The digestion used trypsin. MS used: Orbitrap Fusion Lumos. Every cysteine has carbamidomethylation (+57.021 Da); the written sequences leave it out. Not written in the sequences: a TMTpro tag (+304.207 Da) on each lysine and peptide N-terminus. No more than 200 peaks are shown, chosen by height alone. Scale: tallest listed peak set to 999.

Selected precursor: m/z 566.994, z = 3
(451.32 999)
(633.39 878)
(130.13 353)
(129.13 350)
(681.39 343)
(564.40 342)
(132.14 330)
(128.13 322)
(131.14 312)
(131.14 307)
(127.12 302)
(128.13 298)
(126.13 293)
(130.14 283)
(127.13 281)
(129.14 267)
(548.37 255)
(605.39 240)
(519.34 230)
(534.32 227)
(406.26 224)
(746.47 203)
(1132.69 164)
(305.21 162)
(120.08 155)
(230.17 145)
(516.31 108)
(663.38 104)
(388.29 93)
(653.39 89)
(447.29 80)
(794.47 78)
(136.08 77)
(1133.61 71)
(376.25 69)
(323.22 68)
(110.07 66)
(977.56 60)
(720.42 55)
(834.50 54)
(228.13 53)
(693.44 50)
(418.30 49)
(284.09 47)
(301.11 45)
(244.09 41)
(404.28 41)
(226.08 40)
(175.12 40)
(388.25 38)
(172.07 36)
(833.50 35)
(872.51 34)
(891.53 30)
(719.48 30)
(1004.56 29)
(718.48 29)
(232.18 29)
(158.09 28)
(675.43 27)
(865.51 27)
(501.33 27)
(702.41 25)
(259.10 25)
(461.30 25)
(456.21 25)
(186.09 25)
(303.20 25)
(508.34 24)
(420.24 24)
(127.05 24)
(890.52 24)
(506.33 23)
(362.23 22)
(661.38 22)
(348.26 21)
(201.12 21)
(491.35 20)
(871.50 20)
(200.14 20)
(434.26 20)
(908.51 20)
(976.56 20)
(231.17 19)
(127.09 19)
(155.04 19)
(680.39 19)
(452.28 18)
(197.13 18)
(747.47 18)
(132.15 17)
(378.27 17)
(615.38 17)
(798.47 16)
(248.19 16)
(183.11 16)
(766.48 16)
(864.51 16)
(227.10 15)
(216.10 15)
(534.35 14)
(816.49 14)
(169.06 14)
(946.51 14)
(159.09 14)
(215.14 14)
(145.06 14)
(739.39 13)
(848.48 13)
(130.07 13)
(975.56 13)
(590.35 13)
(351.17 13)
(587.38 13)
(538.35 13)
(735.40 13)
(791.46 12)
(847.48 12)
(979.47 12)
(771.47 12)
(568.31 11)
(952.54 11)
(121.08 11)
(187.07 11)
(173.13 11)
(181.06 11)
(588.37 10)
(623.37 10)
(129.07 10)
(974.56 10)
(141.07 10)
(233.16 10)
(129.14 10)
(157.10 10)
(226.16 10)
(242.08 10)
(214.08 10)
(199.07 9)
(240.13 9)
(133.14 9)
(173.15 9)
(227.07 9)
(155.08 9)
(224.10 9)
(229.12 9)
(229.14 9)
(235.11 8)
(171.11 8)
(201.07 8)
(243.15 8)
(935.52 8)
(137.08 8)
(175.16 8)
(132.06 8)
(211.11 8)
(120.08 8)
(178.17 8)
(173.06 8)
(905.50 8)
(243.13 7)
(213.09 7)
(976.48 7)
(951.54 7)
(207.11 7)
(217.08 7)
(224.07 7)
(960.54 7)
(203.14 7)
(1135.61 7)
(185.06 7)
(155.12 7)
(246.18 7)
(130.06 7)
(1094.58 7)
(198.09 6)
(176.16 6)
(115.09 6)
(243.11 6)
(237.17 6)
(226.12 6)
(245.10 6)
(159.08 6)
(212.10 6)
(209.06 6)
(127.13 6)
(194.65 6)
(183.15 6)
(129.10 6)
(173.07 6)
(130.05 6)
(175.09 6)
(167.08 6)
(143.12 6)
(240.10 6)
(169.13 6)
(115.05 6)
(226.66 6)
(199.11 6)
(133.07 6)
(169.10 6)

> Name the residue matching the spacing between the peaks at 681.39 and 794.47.
The difference is 113.08, which corresponds to leucine or isoleucine (L/I), residue mass 113.08.

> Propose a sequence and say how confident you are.
  AASFLNADGPK [0.99]

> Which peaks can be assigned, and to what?
120.08 [F immonium]; 121.08 [F immonium iso1]; 126.13 [reporter ion]; 127.12 [reporter ion]; 127.13 [reporter ion]; 127.13 [reporter ion]; 128.13 [reporter ion]; 128.13 [reporter ion]; 129.13 [reporter ion]; 129.14 [reporter ion]; 129.14 [reporter ion]; 130.13 [reporter ion]; 130.14 [reporter ion]; 131.14 [reporter ion]; 131.14 [reporter ion]; 132.14 [reporter ion]; 132.15 [reporter ion]; 133.14 [reporter ion]; 226.16 [y1++]; 226.66 [y1++ iso1]; 244.09 [int. ADG]; 245.10 [int. ADG iso1]; 301.11 [int. NAD]; 303.20 [y3++]; 305.21 [intact tag]; 348.26 [a1]; 376.25 [b1]; 447.29 [b2]; 451.32 [y1]; 506.33 [a3]; 516.31 [b3-H2O]; 534.32 [b3]; 548.37 [y2]; 587.38 [y3-H2O]; 588.37 [y3-NH3]; 605.39 [y3]; 653.39 [a4]; 663.38 [b4-H2O]; 681.39 [b4]; 702.41 [y4-H2O]; 720.42 [y4]; 766.48 [a5]; 791.46 [y5]; 794.47 [b5]; 905.50 [y6]; 908.51 [b6]; 1094.58 [b8]
Apparently also in the isolation window: TLNLSGNELK/3 at m/z 566.34, with 519.34 [b2]; 564.40 [y2]; 633.39 [b3]; 693.44 [y3]; 746.47 [b4]; 833.50 [b5]; 864.51 [y5]; 890.52 [b6]; 951.54 [y6]; 1004.56 [b7]; 1133.61 [b8]